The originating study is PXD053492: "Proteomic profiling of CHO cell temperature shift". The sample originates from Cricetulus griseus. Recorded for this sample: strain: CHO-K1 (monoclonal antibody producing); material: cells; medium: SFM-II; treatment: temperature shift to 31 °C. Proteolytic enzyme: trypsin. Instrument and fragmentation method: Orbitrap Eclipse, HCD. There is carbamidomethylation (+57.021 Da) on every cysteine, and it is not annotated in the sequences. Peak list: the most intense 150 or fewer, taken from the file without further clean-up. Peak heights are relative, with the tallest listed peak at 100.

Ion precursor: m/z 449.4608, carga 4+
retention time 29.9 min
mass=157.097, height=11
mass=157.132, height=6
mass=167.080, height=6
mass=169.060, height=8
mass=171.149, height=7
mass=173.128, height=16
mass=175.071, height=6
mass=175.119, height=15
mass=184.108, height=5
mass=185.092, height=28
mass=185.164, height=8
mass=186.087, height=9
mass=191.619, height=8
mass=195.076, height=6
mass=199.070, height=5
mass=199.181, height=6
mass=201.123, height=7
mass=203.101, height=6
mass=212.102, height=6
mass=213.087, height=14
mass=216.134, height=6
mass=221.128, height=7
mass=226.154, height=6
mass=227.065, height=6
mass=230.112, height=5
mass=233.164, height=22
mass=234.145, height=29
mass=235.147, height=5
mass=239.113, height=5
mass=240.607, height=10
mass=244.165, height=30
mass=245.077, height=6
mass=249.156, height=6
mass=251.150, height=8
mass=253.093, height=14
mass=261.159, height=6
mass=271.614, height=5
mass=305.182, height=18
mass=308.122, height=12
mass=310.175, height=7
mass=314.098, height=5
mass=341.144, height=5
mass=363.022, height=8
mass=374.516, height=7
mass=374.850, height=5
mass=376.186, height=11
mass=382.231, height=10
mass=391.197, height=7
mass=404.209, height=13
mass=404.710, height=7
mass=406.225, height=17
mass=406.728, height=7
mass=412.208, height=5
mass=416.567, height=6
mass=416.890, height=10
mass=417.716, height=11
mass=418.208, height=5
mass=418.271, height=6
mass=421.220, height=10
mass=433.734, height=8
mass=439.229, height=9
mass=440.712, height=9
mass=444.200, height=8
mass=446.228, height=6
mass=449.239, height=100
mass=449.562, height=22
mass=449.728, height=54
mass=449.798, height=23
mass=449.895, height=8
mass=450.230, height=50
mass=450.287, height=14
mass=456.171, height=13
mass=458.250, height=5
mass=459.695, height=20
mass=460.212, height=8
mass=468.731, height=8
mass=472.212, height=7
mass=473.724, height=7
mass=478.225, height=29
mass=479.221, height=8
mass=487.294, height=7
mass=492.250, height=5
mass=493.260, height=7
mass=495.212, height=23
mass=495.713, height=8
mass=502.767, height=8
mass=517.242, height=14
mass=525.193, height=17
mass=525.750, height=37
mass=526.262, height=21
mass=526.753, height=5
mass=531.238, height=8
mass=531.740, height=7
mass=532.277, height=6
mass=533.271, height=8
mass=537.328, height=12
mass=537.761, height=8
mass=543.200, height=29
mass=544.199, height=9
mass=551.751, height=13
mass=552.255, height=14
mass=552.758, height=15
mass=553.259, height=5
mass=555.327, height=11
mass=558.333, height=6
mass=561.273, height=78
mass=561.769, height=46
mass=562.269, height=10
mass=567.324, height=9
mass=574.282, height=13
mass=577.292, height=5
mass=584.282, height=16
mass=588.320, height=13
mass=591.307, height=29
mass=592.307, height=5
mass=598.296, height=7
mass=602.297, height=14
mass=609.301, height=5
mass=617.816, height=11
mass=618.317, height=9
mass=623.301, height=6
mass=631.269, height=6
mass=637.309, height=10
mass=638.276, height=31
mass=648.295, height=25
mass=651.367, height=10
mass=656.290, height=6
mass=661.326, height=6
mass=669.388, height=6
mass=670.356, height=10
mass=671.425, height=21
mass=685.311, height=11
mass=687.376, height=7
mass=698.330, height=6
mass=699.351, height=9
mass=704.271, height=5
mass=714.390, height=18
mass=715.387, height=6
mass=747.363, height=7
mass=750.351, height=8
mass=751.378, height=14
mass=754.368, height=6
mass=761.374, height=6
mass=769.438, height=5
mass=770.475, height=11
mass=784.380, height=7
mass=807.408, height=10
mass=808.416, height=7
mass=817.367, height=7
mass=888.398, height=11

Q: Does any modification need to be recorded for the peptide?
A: No, there is none to report.

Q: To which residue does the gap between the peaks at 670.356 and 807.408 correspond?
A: The peaks are 137.052 apart, matching histidine (H) with residue mass 137.059.

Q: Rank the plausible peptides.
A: QTEDSLANEHDHLASK (confident, 99%)

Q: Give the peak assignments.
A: 234.145 = y2, 305.182 = y3, 418.271 = y4, 555.327 = y5, 670.356 = y6, 807.408 = y7, 404.209 = y7²⁺, 468.731 = y8²⁺, 525.750 = y9²⁺, 561.273 = y10²⁺, 374.516 = y10³⁺, 617.816 = y11²⁺, 412.208 = y11³⁺, 661.326 = y12²⁺, 230.112 = b2, 216.134 = y2-H2O, 201.123 = y4-NH3²⁺, 460.212 = y8-NH3²⁺, 517.242 = y9-NH3²⁺, 552.255 = y10-H2O²⁺, 552.758 = y10-NH3²⁺, 609.301 = y11-NH3²⁺, 212.102 = b2-H2O, 213.087 = b2-NH3, 341.144 = b3-H2O, 456.171 = b4-H2O, 543.200 = b5-H2O, 656.290 = b6-H2O, 235.147 = y2 13C, 374.850 = y10³⁺ 13C, 404.710 = y7²⁺ 13C, 544.199 = b5-H2O 13C, 553.259 = y10-NH3²⁺ 13C, 561.769 = y10²⁺ 13C, 562.269 = y10²⁺ 13C2, 618.317 = y11²⁺ 13C, 808.416 = y7 13C

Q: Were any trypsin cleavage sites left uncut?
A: Zero missed sites.

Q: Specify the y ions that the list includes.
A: y2, y3, y4, y5, y6, y7, y8, y9, y10, y11 and y12.